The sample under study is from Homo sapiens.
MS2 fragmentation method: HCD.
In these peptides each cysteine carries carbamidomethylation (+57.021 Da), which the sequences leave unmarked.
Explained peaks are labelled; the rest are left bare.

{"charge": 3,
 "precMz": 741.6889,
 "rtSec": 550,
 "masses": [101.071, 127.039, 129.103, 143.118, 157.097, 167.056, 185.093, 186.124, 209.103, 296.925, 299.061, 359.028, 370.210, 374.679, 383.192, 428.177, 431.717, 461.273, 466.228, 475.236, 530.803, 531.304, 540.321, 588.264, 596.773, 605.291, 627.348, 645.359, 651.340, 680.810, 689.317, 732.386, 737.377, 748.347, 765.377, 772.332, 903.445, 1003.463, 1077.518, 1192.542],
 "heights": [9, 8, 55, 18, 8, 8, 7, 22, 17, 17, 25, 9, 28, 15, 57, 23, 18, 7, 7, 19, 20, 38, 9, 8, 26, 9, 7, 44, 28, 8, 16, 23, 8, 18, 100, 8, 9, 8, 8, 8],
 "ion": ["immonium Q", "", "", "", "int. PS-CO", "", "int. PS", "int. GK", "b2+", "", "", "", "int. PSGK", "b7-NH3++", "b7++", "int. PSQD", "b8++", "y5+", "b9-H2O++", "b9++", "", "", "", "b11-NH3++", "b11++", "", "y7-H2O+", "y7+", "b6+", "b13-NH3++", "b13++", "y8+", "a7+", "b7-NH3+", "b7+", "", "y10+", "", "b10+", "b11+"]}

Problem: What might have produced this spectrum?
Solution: AHRGTQNPSQDQGNSPSGKGIS (99%)

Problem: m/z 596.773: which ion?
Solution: m/z 596.773: b11++, the first 11 residues (AHRGTQNPSQD), charge 2+.

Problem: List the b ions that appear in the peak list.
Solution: b2, b6, b7, b8, b9, b10, b11 and b13.

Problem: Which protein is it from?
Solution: Semenogelin-1 (SEMG1, P04279), residues 135 to 156.

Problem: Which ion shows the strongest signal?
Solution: m/z 765.377 is due to b7+, that is, the first 7 residues (AHRGTQN), charge 1+.